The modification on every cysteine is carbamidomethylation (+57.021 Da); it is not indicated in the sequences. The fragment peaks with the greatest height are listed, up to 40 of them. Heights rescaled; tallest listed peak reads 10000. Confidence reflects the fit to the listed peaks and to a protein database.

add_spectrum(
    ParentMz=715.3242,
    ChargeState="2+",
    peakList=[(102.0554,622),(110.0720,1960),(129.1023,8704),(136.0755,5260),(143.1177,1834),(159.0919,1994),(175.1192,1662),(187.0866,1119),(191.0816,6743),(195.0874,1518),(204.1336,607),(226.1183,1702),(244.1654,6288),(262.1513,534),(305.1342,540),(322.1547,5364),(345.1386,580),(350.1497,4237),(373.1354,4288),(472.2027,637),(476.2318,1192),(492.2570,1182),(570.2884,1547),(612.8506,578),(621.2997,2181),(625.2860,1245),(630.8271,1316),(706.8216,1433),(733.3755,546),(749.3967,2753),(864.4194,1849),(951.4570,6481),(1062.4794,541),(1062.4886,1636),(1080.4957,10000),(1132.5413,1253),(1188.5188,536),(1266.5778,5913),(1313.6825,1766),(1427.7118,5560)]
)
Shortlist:
1. YWESDKEMVSR: 0.99
Molecular formula: C62H92N16O21S
Calculated mass: 1428.6344 Da
Precursor mass error: -0.4 ppm
Bonds covered: 9 of 10
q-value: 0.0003
Species: Nematostella vectensis
Measured neutral mass: 1428.634 Da
Labelled peaks:
175.12  y(1)
262.15  y(2)
492.26  y(4)
621.30  y(5)
749.40  y(6)
864.42  y(7)
951.46  y(8)
476.23  y(8)(2+)
1080.50  y(9)
1266.58  y(10)
350.15  b(2)
1062.49  y(9)-18
625.29  y(10)-17(2+)
322.15  a(2)
102.06  imm(E)
136.08  imm(Y)
159.09  imm(W)

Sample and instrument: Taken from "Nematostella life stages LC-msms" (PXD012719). Sample source (organism): Nematostella vectensis. Digest: trypsin. Instrument of acquisition: Q Exactive. Processing: isotope clusters collapsed and converted to charge 1; other peaks left as measured.